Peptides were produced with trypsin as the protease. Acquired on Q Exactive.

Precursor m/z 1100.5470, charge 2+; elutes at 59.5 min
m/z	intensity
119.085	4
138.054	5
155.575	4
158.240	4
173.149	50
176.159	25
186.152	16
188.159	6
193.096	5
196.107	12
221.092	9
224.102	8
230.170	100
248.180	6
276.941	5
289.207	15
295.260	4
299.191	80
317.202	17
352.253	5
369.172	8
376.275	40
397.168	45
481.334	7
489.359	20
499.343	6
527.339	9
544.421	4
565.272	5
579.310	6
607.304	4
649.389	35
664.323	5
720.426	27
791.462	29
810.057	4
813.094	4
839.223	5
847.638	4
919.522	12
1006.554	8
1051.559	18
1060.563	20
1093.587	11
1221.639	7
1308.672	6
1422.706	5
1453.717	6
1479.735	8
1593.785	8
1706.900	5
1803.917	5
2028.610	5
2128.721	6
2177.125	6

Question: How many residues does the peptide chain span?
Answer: Length: 19 residues.

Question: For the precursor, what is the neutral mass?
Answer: 2199.079 Da [(m/z − 1.00728) × 2].

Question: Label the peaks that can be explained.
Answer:
m/z 376.28: y(1)
m/z 489.36: y(2)
m/z 649.39: y(3)
m/z 720.43: y(4)
m/z 791.46: y(5)
m/z 919.52: y(6)
m/z 1006.55: y(7)
m/z 1093.59: y(8)
m/z 1221.64: y(10)
m/z 1308.67: y(11)
m/z 1422.71: y(13)
m/z 1479.74: y(14)
m/z 1593.79: y(16)
m/z 1803.92: y(18)
m/z 397.17: b(1)
m/z 607.30: b(3)
m/z 664.32: b(4)
m/z 1453.72: b(16)-H3PO4
m/z 369.17: a(1)
m/z 579.31: a(3)
m/z 1051.56: precursor-H3PO4++
m/z 230.17: intact tag

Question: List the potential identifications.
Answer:
- [+229.1629]-S[+79.9663]PLGGGGGSGASSQAAC[+57.0215]LK[+229.1629], probability 0.99